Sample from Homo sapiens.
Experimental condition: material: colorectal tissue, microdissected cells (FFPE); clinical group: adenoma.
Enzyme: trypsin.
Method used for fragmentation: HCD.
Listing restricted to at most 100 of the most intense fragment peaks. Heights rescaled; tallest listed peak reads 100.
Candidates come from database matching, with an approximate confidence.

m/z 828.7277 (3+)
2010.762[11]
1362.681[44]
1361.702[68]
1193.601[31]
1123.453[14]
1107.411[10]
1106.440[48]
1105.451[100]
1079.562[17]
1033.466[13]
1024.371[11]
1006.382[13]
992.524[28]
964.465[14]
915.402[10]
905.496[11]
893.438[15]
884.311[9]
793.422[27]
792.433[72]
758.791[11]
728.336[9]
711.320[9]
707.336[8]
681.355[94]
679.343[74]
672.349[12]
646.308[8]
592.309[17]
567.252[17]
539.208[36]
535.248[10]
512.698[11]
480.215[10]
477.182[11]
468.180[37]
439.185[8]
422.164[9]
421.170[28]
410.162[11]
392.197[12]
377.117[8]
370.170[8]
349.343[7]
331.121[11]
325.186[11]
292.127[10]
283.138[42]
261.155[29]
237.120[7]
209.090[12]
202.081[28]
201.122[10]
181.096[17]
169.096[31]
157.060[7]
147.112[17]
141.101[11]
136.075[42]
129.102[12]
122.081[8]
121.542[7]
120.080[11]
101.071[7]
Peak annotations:
- 147.112: y(1) +K
- 261.155: y(2) +N
- 392.197: y(3) +M
- 592.309: y(5) +SL
- 679.343: y(6) +S
- 792.433: y(7) +L
- 905.496: y(8) +L
- 992.524: y(9) +S
- 1079.562: y(10) +S
- 1193.601: y(11) +N
- 1361.702: y(13) +PA
- 681.355: y(13)²⁺
- 964.465: y(19)²⁺
- 477.182: b(9)²⁺
- 512.698: b(10)²⁺ +A
- 1123.453: b(11) +V
- 129.102: y(1)-H2O
- 672.349: y(13)-H2O²⁺
- 209.090: b(2)-H2O
- 410.162: b(4)-H2O
- 539.208: b(5)-H2O
- 468.180: b(9)-H2O²⁺
- 1006.382: b(10)-H2O
- 1105.451: b(11)-H2O
- 1106.440: b(11)-NH3
- 141.101: internal PA-CO
- 169.096: internal PA
- 201.122: internal SL
- 202.081: internal SN
- 283.138: internal PAN
- 331.121: internal SNE
- 370.170: internal PANS
Possible identities:
1. EPSNESN(deam)GHAVPANSSLLSSLMNK	firm
Modified residues: deamidation on N7
Chemical formula: C102H166N30O40S
Organism: Homo sapiens
Observed mass: 2483.161 Da
Order not shown by the fragments: E1-E5, S6-H9, P12-A13, S20-L21